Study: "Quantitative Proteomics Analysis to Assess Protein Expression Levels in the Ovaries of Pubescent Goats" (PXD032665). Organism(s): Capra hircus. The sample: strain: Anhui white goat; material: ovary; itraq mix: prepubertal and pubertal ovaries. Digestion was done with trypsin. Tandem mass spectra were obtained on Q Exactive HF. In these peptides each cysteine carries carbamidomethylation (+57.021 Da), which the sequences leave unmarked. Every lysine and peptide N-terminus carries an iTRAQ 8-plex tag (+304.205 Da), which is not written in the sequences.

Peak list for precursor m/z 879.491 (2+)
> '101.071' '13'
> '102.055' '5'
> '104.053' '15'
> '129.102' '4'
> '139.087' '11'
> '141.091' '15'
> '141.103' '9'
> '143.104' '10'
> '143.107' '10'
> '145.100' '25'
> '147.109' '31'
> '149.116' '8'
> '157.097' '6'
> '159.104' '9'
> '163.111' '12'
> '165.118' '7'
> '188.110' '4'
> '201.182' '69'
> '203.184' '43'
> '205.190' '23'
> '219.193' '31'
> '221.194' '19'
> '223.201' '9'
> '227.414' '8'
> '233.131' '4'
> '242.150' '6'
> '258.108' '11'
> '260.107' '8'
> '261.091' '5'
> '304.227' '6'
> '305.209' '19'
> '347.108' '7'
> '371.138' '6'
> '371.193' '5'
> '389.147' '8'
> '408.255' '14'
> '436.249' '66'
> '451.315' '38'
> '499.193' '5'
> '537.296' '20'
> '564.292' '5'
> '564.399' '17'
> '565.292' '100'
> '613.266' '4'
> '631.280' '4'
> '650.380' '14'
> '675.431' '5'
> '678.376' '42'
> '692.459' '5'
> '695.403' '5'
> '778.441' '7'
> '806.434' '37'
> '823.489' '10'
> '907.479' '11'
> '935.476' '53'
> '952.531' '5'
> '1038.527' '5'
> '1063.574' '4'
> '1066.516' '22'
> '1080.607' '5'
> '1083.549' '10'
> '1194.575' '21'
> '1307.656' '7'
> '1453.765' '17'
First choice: MEIQEMQLK
Certainty: tentative, 50%
Other possibilities: MELQEMQLK, tentative, 50%
Neutral mass: 1756.967 Da
Peaks accounted for (first sequence):
m/z 565.292: b2
m/z 436.249: b1
m/z 935.476: b5
m/z 678.376: b3
m/z 451.315: y1
m/z 806.434: b4
m/z 1066.516: b6
m/z 1194.575: b7
m/z 537.296: a2
m/z 305.209: whole tag
m/z 564.399: y2
m/z 104.053: imm(M)
m/z 408.255: a1
m/z 650.380: a3
m/z 101.071: imm(Q)
m/z 907.479: a5
m/z 258.108: internal-QE
m/z 823.489: y4
m/z 260.107: internal-MQ
m/z 389.147: internal-QEM
m/z 778.441: a4
m/z 1307.656: b8
m/z 242.150: internal-IQ
m/z 371.138: internal-QEM-H2O
m/z 371.193: internal-EIQ
m/z 952.531: y5
m/z 102.055: imm(E)
m/z 675.431: y3-NH3
m/z 692.459: y3
m/z 1038.527: a6
m/z 261.091: internal-EM
m/z 1063.574: y6-NH3